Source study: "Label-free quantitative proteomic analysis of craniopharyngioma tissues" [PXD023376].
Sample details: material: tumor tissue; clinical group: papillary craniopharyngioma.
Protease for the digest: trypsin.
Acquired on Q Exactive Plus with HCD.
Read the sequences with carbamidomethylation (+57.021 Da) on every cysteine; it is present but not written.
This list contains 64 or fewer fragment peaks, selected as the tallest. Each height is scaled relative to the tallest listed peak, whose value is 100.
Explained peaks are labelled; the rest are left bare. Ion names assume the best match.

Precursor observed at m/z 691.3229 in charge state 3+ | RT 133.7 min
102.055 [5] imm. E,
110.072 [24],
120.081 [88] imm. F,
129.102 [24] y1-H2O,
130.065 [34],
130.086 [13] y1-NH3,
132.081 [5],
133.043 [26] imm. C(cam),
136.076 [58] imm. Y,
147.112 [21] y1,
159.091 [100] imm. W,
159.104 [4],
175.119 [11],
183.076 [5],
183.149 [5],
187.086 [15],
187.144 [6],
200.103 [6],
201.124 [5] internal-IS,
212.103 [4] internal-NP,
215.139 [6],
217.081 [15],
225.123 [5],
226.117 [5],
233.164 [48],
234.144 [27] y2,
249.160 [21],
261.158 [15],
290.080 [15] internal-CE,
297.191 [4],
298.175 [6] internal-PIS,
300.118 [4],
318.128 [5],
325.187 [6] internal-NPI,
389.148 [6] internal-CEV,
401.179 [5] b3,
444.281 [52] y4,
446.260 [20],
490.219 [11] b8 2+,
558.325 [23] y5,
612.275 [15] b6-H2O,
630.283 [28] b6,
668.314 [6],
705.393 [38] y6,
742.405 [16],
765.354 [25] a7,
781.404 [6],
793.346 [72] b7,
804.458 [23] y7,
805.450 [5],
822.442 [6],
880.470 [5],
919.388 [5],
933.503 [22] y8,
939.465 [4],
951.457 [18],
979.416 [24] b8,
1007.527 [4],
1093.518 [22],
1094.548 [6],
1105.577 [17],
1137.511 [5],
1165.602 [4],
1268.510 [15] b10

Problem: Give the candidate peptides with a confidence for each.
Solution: REDAGTYWCEVFNPISK (0.99)

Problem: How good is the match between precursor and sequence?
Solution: By calculation the m/z is 691.3229, which means an error of 0.0 ppm.